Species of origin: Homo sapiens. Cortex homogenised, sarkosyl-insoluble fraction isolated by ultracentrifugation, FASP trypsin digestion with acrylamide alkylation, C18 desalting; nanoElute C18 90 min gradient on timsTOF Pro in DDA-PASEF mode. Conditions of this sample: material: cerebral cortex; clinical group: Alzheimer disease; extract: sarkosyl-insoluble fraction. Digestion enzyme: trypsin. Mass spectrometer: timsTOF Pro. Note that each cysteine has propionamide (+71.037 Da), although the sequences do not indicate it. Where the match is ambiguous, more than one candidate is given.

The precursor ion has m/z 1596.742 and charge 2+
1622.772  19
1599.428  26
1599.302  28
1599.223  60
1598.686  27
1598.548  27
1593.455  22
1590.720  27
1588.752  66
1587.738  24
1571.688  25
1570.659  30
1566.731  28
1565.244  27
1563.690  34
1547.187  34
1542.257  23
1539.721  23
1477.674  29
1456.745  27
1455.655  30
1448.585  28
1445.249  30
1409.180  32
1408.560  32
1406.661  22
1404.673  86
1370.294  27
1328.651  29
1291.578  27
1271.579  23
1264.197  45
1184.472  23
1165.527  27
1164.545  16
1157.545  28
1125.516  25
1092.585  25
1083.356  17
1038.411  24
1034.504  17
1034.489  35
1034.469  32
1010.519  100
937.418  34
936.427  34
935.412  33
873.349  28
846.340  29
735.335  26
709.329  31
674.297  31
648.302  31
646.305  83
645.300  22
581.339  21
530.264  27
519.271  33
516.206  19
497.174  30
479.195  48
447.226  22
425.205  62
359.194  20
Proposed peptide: NPVNYFAEVEQIAFDPSNM[Oxidation]PPGIEASPDK, very likely, 90%
Modifications: oxidation on M19; Molecular formula: C142H210N34O48S; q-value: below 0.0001; Observed mass: 3191.469 Da
Assigned peaks: y3 359.194 | y6 646.305 | y10 1010.519 | y11 1157.545 | y12 1271.579 | y14 1455.655 | y28++ 1539.721 | b6 735.335 | b8 935.412 | b9 1034.489 | b11 1291.578 | b12 1404.673 | b14 1622.772 | p-H2O++ 1587.738